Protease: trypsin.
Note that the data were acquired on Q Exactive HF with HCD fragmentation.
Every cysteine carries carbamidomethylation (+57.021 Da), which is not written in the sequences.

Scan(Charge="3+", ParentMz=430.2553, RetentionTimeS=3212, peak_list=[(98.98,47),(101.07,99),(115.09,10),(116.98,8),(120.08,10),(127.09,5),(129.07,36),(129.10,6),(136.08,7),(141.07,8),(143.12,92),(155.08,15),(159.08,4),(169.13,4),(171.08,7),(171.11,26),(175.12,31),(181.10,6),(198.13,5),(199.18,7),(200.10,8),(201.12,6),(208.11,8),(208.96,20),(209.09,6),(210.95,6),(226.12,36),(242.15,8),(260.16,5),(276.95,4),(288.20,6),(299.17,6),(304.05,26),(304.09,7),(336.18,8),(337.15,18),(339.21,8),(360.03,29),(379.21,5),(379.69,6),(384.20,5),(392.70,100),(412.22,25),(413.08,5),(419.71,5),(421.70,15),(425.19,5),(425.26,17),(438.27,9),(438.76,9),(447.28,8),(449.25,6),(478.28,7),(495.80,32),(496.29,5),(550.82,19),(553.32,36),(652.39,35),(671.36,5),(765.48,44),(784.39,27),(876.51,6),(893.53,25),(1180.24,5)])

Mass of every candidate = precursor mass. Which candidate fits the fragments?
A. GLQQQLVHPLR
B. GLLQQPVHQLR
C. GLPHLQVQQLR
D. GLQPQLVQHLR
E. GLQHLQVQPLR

Selected: D, GLQPQLVQHLR.

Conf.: almost certain, 99%
Interpreted peaks:
175.12 → y1+
288.20 → y2+
425.26 → y3+
553.32 → y4+
652.39 → y5+
765.48 → y6+
893.53 → y7+
447.28 → y7++
495.80 → y8++
171.11 → b2+
299.17 → b3+
876.51 → y7-NH3+
438.76 → y7-NH3++
143.12 → a2+
339.21 → LQP internal
101.07 → imm. Q